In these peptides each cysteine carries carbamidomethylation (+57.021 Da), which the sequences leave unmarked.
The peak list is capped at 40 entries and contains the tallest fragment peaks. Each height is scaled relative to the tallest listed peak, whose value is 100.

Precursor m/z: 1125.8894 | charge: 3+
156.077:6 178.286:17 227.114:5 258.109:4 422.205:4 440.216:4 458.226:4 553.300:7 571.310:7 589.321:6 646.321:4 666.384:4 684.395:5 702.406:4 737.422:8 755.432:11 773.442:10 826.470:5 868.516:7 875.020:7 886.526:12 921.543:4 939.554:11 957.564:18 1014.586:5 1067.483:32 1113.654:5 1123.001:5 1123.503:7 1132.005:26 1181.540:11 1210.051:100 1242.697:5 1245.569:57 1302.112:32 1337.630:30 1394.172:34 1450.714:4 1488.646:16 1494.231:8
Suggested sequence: TSSLSILAIAGVEPYQEKPGEEYMNEAQLAH (probable, 90%)
Modifications: none
Elemental formula: C148H231N37O51S
Matched intensity: 89%
From protein: RNA polymerase-binding transcription factor DksA (dksA, P0ABS3)
Residues: 9-39
Species: Escherichia coli
Measured neutral mass: 3374.646 Da
Cleavage: one end was not made by the enzyme
Fragment matches:
ion	m/z
y21^2+	1210.05
y22^2+	1245.57
y25^2+	1394.17
y23^2+	1302.11
y18^2+	1067.48
y24^2+	1337.63
y19^2+	1132.01
b10	957.56
y13	1488.65
b9	886.53
y20^2+	1181.54
b8-H2O	755.43
b10-H2O	939.55
b8	773.44
y27^2+	1494.23
b6-H2O	571.31
y19-H2O^2+ M+1	1123.50
b9-H2O	868.52
y1	156.08
b6	589.32
b13	1242.70
b12	1113.65
b11	1014.59
y2	227.11
b7-H2O	684.40
y19-H2O^2+	1123.00
b7	702.41
internal PYQEK	646.32
b5-H2O	458.23
y26^2+	1450.71
b3-H2O	258.11

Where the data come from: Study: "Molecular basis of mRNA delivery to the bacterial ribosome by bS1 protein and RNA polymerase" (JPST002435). This sample is of Escherichia coli origin. Sample conditions: fraction: peptide SEC fraction 7. The digestion used trypsin. Which instrument and fragmentation? Orbitrap Fusion Lumos and HCD.